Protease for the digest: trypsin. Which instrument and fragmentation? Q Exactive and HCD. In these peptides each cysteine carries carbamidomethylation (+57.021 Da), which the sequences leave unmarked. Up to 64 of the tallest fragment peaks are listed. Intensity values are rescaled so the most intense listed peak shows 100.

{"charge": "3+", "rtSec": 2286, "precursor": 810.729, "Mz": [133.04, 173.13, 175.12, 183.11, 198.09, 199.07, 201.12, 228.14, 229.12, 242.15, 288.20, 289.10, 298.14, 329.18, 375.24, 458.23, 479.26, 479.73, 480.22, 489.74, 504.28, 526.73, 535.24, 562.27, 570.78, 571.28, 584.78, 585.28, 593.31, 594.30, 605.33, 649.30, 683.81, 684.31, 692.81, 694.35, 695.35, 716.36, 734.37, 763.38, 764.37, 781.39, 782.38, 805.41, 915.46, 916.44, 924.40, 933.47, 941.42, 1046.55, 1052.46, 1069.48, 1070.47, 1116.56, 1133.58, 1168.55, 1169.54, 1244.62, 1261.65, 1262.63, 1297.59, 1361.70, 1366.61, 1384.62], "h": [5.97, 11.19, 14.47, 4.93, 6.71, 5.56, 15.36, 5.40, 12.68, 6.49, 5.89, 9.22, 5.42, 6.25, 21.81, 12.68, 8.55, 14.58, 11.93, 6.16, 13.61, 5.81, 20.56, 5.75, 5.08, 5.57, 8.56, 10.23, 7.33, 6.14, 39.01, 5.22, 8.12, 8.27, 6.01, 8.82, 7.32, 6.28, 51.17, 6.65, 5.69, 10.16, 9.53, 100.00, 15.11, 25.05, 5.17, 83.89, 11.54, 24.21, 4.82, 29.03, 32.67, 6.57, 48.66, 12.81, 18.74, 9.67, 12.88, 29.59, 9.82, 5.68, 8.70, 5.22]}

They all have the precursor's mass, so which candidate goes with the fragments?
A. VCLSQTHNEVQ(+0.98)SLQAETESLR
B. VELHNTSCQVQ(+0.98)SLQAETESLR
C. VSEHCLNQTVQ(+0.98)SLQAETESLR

Candidate B, VELHNTSCQVQ(+0.98)SLQAETESLR. Per candidate, the matched b and y ions number 20 for A, 26 for B and 20 for C.

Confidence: 98%
Peak assignments:
- 133.04: immonium C(cam)
- 175.12: y1
- 201.12: a2
- 228.14: internal QV
- 229.12: b2
- 242.15: internal LQ
- 288.20: y2
- 289.10: internal CQ
- 329.18: internal SLQ
- 375.24: y3
- 458.23: y8-H2O(2+)
- 479.26: b4
- 504.28: y4
- 526.73: b9-NH3(2+)
- 535.24: b9(2+)
- 584.78: b10(2+)
- 585.28: b10(2+) 13C
- 593.31: b5
- 605.33: y5
- 649.30: b11(2+)
- 683.81: b12-H2O(2+)
- 684.31: b12-H2O(2+) 13C
- 692.81: b12(2+)
- 694.35: b6
- 716.36: y6-H2O
- 734.37: y6
- 763.38: b7-H2O
- 764.37: b7-NH3
- 781.39: b7
- 805.41: y7
- 915.46: y8-H2O
- 916.44: y8-NH3
- 924.40: b8-NH3
- 933.47: y8
- 941.42: b8
- 1046.55: y9
- 1052.46: b9-NH3
- 1069.48: b9
- 1116.56: y10-NH3
- 1133.58: y10
- 1168.55: b10
- 1244.62: y11-H2O
- 1262.63: y11
- 1297.59: b11
- 1361.70: y12
- 1366.61: b12-H2O
- 1384.62: b12